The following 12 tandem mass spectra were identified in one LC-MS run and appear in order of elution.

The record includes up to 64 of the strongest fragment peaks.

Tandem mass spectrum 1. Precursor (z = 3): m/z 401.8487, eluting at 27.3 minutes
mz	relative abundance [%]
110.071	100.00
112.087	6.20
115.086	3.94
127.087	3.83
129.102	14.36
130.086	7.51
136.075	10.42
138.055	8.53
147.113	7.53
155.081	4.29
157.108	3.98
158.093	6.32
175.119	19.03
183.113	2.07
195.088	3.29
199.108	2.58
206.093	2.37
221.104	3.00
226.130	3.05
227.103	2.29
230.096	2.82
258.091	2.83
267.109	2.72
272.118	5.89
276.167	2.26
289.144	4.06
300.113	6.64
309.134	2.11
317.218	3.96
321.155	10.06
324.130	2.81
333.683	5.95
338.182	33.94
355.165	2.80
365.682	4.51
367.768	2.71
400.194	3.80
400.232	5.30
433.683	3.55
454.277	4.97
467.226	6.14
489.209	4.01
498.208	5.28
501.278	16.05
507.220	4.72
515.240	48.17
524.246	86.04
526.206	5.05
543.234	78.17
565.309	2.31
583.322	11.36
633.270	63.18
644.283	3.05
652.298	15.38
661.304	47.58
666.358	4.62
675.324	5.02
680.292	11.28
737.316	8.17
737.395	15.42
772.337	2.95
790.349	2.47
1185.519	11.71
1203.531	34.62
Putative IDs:
1) RC(+57.02)PEHGEYR (0.99)
Formula: C49H74N18O16S | Calculated mass: 1202.5251 Da | Precursor mass error: -0.7 ppm | Share of listed intensity explained: 71% | Bond coverage: 6 of 8
Assignments: immonium H at 110.071, immonium R-NH3 at 112.087, immonium Y at 136.075, y1-H2O at 157.108, y1-NH3 at 158.093, y1 at 175.119, internal HG at 195.088, internal PE-CO at 199.108, internal PE at 227.103, internal C(+57.02)P-CO at 230.096, internal C(+57.02)P at 258.091, internal EH at 267.109, b4(2+) at 272.118, a2 at 289.144, b2-NH3 at 300.113, y2-NH3 at 321.155, internal EHG at 324.130, y2 at 338.182, b7(2+) at 433.683, y3 at 467.226, y4-NH3 at 507.220, a4 at 515.240, y4 at 524.246, b4-NH3 at 526.206, b4 at 543.234, y5-NH3 at 644.283, a5 at 652.298, y5 at 661.304, b5 at 680.292, b6 at 737.316, y6-H2O at 772.337, y6 at 790.349, prec at 1203.531

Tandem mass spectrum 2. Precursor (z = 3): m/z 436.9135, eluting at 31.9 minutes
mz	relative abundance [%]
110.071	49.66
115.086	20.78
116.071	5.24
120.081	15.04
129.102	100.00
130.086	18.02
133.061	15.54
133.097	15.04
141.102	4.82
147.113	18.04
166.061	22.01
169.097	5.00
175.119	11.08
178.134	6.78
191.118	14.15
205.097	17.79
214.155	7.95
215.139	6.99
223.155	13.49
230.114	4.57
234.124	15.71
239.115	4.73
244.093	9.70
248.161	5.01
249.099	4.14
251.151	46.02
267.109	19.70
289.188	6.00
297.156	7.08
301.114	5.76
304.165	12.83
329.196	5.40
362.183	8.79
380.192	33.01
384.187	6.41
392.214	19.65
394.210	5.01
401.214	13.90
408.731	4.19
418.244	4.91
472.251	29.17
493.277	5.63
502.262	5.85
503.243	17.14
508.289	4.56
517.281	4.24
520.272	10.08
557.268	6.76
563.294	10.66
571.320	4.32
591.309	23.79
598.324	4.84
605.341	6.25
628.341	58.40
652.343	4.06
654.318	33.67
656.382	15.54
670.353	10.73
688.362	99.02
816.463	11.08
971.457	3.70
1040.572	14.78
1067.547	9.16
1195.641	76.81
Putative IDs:
1) LHELKPAQGSTK (0.99)
Formula: C57H97N17O18 | Calculated mass: 1307.7197 Da | Precursor mass error: -0.8 ppm | Share of listed intensity explained: 60% | Bond coverage: 10 of 11
Assignments: immonium H at 110.071, y2-NH3(2+) at 116.071, y1-H2O at 129.102, y1-NH3 at 130.086, internal PA-CO at 141.102, y1 at 147.113, internal PA at 169.097, a2 at 223.155, internal HE-CO at 239.115, y2 at 248.161, internal HE-H2O at 249.099, b2 at 251.151, internal HE at 267.109, internal PAQ at 297.156, b3-H2O at 362.183, b3 at 380.192, y4 at 392.214, y8(2+) at 408.731, b4 at 493.277, y5-H2O at 502.262, y5-NH3 at 503.243, internal HELK at 508.289, y5 at 520.272, y6 at 591.309, y11(2+) at 598.324, y7-H2O at 670.353, y7 at 688.362, y8 at 816.463, y10-H2O at 1040.572, y11 at 1195.641

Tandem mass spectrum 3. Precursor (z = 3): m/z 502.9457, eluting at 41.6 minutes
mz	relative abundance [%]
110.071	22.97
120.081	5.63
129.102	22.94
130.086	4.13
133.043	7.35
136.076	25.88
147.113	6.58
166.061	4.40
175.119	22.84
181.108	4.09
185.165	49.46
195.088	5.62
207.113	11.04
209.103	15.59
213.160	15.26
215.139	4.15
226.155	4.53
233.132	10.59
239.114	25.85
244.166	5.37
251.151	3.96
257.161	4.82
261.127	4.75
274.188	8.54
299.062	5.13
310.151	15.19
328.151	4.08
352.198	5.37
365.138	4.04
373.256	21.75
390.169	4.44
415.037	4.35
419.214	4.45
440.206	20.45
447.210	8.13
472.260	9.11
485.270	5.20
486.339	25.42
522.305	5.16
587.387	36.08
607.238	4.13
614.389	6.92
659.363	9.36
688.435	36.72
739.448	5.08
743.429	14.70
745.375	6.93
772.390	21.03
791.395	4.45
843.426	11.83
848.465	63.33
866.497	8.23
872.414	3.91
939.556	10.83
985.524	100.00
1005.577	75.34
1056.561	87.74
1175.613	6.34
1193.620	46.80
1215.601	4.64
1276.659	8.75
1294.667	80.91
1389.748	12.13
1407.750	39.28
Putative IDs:
1) VLTHAHC(+57.02)TTIVVR (0.99)
Formula: C65H111N21O18S | Calculated mass: 1505.8137 Da | Precursor mass error: +1.1 ppm | Share of listed intensity explained: 69% | Bond coverage: 12 of 12
Assignments: immonium H at 110.071, immonium C(cam) at 133.043, y1 at 175.119, internal HA-CO at 181.108, a2 at 185.165, internal HA at 209.103, b2 at 213.160, internal LT at 215.139, internal TH at 239.114, y2-NH3 at 257.161, y2 at 274.188, internal THA at 310.151, internal LTH at 352.198, y3 at 373.256, internal THAH at 447.210, y4 at 486.339, b5 at 522.305, y5 at 587.387, b6 at 659.363, y6 at 688.435, y7 at 848.465, y8 at 985.524, y9 at 1056.561, y10-H2O at 1175.613, y10 at 1193.620, y11-H2O at 1276.659, y11 at 1294.667, y12-H2O at 1389.748, y12 at 1407.750

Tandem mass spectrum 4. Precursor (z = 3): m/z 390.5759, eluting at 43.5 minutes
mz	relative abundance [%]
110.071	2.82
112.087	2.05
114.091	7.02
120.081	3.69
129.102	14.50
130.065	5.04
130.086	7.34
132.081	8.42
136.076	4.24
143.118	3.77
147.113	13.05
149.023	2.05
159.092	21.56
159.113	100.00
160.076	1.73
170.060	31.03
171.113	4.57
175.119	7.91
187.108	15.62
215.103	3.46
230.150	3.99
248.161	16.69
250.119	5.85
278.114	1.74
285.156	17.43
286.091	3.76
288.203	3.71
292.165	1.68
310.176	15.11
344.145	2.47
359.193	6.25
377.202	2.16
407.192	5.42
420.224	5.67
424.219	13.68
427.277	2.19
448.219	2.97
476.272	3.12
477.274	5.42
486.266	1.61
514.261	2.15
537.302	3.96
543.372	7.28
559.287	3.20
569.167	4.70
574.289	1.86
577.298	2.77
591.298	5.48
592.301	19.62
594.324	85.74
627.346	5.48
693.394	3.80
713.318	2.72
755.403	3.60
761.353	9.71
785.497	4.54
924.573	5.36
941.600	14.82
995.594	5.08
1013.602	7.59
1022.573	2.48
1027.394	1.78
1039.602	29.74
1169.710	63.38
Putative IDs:
1) IDRIEVIRR (0.90)
Formula: C50H92N18O14 | Calculated mass: 1168.7040 Da | Precursor mass error: +1.6 ppm | Share of listed intensity explained: 22% | Bond coverage: 4 of 8
Assignments: immonium R-NH3 at 112.087, y1 at 175.119, y3-NH3 at 427.277, y4 at 543.372, b5 at 627.346, y6 at 785.497, y7-NH3 at 924.573, y7 at 941.600, b8 at 995.594, y8-NH3 at 1039.602, prec at 1169.710

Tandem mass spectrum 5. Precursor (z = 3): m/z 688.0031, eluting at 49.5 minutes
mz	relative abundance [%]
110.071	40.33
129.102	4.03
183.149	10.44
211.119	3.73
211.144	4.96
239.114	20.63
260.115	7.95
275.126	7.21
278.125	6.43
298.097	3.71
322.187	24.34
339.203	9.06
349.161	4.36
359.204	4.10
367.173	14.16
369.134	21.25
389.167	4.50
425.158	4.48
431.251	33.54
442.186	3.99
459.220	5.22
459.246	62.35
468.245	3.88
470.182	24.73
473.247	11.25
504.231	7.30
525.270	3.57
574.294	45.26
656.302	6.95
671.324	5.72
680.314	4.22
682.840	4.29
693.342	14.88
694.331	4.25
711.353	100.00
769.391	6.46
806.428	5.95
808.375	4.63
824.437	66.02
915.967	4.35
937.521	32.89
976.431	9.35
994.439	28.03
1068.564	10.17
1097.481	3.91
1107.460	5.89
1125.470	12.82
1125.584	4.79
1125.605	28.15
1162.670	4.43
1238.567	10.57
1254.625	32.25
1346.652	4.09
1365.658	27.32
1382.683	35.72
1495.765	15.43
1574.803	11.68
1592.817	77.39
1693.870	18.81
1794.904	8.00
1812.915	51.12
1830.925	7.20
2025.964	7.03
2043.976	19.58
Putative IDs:
1) AC(+57.02)HTPIQEGMIIHTNSPR (0.99)
Formula: C86H140N28O27S2 | Calculated mass: 2060.9884 Da | Precursor mass error: -0.5 ppm | Share of listed intensity explained: 74% | Bond coverage: 14 of 17
Assignments: immonium H at 110.071, internal PI-CO at 183.149, internal HT-CO at 211.119, internal PI at 211.144, internal HT at 239.114, internal C(+57.02)H at 298.097, internal PIQ at 339.203, y3 at 359.204, b3 at 369.134, a4 at 442.186, internal PIQE at 468.245, b4 at 470.182, y4 at 473.247, internal PIQEG at 525.270, y5 at 574.294, internal PIQEGM at 656.302, b6 at 680.314, y12-H2O(2+) at 682.840, y6-H2O at 693.342, y6-NH3 at 694.331, y6 at 711.353, y7-H2O at 806.428, b7 at 808.375, y7 at 824.437, y16(2+) at 915.967, y8 at 937.521, b9-H2O at 976.431, b9 at 994.439, y9 at 1068.564, b10-H2O at 1107.460, y10 at 1125.584, b11 at 1238.567, y11 at 1254.625, y12-NH3 at 1365.658, y12 at 1382.683, y13 at 1495.765, y14-H2O at 1574.803, y14 at 1592.817, y15 at 1693.870, y16-H2O at 1812.915, y16 at 1830.925

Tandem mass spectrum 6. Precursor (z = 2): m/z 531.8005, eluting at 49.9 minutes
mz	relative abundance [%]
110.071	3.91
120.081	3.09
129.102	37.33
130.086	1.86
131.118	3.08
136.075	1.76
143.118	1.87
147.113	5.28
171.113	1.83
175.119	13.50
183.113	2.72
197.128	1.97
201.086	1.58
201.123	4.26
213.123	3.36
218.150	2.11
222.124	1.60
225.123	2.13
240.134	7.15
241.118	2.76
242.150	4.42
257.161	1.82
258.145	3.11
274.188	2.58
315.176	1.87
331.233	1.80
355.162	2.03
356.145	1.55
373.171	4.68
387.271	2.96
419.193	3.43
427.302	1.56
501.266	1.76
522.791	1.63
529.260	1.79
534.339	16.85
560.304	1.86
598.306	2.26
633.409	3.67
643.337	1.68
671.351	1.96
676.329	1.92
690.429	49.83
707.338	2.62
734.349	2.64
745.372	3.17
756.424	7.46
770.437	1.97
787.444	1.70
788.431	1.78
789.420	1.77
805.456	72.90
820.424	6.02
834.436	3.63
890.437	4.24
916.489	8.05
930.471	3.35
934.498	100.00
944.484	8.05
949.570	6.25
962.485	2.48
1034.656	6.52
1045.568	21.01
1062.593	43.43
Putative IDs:
1) KEDGVFIVR (0.99)
Formula: C48H79N13O14 | Calculated mass: 1061.5869 Da | Precursor mass error: -0.5 ppm | Share of listed intensity explained: 67% | Bond coverage: 8 of 8
Assignments: immonium F at 120.081, y1 at 175.119, b2-H2O at 240.134, b2-NH3 at 241.118, y2-NH3 at 257.161, b2 at 258.145, y2 at 274.188, b3-H2O at 355.162, b3-NH3 at 356.145, b3 at 373.171, y3 at 387.271, internal DGVF at 419.193, a5 at 501.266, prec-H2O(2+) at 522.791, b5 at 529.260, y4 at 534.339, y5 at 633.409, b6 at 676.329, y6 at 690.429, y7-H2O at 787.444, y7-NH3 at 788.431, b7 at 789.420, y7 at 805.456, y8-H2O at 916.489, y8 at 934.498, prec at 1062.593

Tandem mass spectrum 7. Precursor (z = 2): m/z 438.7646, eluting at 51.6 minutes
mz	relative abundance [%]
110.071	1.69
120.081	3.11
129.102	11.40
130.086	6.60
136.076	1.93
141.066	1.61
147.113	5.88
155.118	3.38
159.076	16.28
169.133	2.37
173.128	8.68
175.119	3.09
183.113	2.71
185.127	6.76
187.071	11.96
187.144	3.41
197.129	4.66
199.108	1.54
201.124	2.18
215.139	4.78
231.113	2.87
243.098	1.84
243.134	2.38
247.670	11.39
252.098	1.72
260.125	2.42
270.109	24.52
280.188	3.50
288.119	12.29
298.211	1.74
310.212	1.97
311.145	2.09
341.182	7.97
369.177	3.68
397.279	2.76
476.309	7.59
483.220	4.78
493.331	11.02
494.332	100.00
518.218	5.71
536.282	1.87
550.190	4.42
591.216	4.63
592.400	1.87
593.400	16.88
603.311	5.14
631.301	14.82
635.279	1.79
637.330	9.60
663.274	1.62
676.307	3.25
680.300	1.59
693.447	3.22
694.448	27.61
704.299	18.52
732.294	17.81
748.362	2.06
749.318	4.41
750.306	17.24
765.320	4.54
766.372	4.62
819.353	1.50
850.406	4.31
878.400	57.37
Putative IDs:
1) TIVLGVM(+15.99)K (0.90)
Formula: C39H73N9O11S | Calculated mass: 875.5150 Da | Precursor mass error: -0.4 ppm | Share of listed intensity explained: 7% | Bond coverage: 2 of 7
Assignments: y1-H2O at 129.102, y1-NH3 at 130.086, y1 at 147.113, a2 at 187.144, b2-H2O at 197.129, b2 at 215.139

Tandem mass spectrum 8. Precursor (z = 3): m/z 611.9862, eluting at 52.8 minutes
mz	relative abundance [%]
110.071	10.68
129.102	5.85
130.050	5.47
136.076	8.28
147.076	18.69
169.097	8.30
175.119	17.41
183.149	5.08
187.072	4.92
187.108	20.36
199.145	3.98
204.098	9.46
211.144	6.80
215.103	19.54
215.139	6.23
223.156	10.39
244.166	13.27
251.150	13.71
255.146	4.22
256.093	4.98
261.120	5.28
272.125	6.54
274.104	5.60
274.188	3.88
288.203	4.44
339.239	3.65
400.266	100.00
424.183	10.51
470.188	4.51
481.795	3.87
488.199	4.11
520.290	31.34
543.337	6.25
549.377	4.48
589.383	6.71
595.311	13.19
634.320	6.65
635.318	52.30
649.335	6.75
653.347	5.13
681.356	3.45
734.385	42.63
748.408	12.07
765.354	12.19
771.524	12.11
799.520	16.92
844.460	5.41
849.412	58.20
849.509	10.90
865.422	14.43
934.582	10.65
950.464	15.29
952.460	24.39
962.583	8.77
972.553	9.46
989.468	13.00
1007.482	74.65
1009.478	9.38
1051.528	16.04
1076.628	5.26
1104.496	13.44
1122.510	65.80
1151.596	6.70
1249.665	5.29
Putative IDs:
1) ELENVVVVSPDHGGVQR (0.90)
Formula: C78H128N24O27 | Calculated mass: 1832.9381 Da | Precursor mass error: -0.7 ppm | Share of listed intensity explained: 10% | Bond coverage: 6 of 16
Assignments: immonium H at 110.071, y1 at 175.119, a2 at 215.139, y6 at 653.347, y8 at 865.422, y9 at 952.460, y10 at 1051.528, y12 at 1249.665

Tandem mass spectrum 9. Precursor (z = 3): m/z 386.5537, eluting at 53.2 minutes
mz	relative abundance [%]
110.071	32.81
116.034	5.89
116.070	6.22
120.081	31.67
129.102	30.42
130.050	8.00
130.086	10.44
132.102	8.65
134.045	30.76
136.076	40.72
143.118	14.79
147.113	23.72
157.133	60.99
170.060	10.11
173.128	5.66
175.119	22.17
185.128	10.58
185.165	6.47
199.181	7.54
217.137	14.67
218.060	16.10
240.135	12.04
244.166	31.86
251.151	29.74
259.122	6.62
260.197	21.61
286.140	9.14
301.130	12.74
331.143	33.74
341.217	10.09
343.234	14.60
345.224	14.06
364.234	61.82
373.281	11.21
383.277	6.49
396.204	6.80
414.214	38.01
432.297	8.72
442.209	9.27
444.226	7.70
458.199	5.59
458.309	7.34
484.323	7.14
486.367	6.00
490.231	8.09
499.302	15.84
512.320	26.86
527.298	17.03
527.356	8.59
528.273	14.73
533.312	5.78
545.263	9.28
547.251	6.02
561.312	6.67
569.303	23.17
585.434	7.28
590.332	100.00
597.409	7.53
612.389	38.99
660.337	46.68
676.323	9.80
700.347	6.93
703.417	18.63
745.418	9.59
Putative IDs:
1) RPTVDMIGLR (0.90)
Formula: C49H88N16O14S | Calculated mass: 1156.6387 Da | Precursor mass error: +0.5 ppm | Share of listed intensity explained: 6% | Bond coverage: 4 of 9
Assignments: y1 at 175.119, y3 at 345.224, y4 at 458.309, b5 at 569.303, b6 at 700.347

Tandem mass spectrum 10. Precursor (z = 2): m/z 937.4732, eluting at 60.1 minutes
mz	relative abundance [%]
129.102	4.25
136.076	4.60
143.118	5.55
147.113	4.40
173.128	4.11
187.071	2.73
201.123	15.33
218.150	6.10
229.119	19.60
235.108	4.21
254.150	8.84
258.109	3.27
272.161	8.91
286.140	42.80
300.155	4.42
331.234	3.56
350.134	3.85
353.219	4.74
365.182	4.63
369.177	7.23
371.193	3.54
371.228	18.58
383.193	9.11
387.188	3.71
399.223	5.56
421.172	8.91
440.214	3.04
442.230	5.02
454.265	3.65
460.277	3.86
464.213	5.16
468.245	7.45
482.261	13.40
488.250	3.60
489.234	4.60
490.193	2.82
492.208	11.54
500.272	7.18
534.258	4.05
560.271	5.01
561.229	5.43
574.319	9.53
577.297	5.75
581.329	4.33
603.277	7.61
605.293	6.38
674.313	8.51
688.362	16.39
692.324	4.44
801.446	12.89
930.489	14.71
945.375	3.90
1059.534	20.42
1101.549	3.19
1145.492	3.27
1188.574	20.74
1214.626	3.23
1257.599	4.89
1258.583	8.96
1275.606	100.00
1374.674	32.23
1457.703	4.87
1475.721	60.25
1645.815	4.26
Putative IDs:
1) VEGITVSEEELNNELAK (0.99)
Formula: C79H132N20O32 | Calculated mass: 1872.9317 Da | Precursor mass error: +0.1 ppm | Share of listed intensity explained: 73% | Bond coverage: 15 of 16
Assignments: y1-H2O at 129.102, y1 at 147.113, internal EG at 187.071, a2 at 201.123, y2 at 218.150, b2 at 229.119, internal GIT-H2O at 254.150, internal GIT at 272.161, b3 at 286.140, internal EGI at 300.155, y3 at 331.234, a4 at 371.228, b4 at 399.223, y4 at 460.277, b5-H2O at 482.261, b5 at 500.272, y5 at 574.319, b6-H2O at 581.329, y6 at 688.362, y7 at 801.446, y8 at 930.489, y9 at 1059.534, y10 at 1188.574, y11-H2O at 1257.599, y11-NH3 at 1258.583, y11 at 1275.606, y12 at 1374.674, y13-H2O at 1457.703, y13 at 1475.721, y15 at 1645.815

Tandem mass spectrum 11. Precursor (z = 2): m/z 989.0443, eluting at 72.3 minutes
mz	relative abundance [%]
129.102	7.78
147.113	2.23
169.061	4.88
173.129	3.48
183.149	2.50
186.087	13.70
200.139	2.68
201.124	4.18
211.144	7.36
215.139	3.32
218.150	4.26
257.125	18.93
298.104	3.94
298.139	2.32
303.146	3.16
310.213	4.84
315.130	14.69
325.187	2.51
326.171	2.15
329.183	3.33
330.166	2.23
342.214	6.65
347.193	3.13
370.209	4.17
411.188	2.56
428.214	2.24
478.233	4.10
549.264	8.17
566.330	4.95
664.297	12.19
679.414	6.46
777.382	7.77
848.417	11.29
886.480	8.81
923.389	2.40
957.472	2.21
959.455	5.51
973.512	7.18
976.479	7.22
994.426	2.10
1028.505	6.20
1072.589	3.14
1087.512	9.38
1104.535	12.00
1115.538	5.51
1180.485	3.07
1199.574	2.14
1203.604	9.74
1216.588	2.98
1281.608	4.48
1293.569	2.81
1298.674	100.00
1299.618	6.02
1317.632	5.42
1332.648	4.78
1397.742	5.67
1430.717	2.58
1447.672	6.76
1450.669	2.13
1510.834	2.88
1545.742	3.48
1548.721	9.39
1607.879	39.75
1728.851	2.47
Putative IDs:
1) AANIPLVPEVSPPQELFR (0.85)
Formula: C91H145N23O26 | Calculated mass: 1976.0731 Da | Precursor mass error: +0.5 ppm | Share of listed intensity explained: 50% | Bond coverage: 8 of 17
Assignments: internal IP-CO at 183.149, internal AN at 186.087, internal IP at 211.144, b3 at 257.125, internal PLV at 310.213, internal NIP at 325.187, internal VPE at 326.171, a4 at 342.214, b4 at 370.209, b7 at 679.414, y7 at 886.480, y8 at 973.512, y9 at 1072.589, y11 at 1298.674, y12 at 1397.742, y13 at 1510.834, y14 at 1607.879

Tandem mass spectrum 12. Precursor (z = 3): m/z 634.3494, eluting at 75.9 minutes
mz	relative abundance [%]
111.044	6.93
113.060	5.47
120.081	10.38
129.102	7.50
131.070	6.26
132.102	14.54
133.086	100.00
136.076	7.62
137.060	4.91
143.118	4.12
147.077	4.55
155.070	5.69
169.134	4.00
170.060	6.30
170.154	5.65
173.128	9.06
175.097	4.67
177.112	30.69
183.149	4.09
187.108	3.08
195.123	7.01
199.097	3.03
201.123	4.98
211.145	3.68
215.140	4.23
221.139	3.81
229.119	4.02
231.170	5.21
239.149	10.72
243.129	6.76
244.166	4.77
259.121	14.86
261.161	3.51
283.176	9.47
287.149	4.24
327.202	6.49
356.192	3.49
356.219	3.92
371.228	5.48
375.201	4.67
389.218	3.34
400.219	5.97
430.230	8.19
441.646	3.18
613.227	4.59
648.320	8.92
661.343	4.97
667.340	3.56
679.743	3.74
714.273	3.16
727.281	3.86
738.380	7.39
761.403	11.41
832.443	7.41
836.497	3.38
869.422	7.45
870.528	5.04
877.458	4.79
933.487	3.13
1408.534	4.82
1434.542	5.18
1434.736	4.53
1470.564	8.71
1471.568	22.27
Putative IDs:
1) INQLVEGLTTALDSLDAK (0.90)
Formula: C82H141N21O30 | Calculated mass: 1900.0153 Da | Precursor mass error: +5.8 ppm | Share of listed intensity explained: 10% | Bond coverage: 6 of 17
Assignments: y1-H2O at 129.102, y2-NH3 at 201.123, b3 at 356.192, y6 at 648.320, y13(2+) at 667.340, y7 at 761.403, y8 at 832.443, y9 at 933.487

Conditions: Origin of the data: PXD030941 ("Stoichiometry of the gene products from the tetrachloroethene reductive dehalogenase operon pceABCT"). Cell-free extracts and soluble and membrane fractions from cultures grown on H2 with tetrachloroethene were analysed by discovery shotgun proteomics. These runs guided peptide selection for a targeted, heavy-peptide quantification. Proteins were digested with trypsin. Mass spectrometer used: Orbitrap Exploris 480.